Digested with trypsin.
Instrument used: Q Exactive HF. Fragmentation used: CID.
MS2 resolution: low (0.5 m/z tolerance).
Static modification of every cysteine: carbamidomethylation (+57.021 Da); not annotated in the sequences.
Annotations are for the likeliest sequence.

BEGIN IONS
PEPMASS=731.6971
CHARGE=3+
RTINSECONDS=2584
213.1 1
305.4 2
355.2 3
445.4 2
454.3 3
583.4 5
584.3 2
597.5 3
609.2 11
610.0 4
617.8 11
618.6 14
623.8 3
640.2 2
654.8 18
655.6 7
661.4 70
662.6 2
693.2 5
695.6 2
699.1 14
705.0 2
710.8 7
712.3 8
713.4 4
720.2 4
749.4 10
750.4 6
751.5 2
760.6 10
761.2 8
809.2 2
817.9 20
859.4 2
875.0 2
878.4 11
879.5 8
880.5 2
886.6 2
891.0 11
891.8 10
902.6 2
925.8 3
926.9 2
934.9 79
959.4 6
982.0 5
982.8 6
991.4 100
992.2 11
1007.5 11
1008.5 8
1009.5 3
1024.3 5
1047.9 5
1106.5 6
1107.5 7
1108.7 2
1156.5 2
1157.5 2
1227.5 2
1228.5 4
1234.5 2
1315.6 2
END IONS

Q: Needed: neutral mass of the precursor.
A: The neutral mass is 2192.069 Da, from (m/z − 1.00728) × 3.

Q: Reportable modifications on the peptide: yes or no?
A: Yes: oxidation on M5.

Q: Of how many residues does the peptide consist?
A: It contains 18 residues.

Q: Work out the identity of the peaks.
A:
991.4	y16^2
934.9	y15^2
661.4	y16^3
699.1	y17^3
891.0	y14^2
760.6	y12^2
712.3	y11^2
982.0	y16-H2O^2
1024.3	b17^2
597.5	y9^2
875.0	b14^2
886.6	b8
213.1	b2

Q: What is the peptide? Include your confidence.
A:
* VLLSM(ox)NPDNYRYHEGLQK [firm]

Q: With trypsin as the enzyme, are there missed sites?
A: 1 altogether: after R11.

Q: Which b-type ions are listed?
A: b2, b8, b14 and b17.

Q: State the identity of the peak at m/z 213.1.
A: That peak, m/z 213.1, is b2: the first 2 residues (VL), charge 1+.

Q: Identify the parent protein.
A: N-terminal acetyltransferase A complex auxiliary subunit NAA15 (NAA15, Q8VZM1), residues 248 to 265 (other genes whose proteins hold it: 2).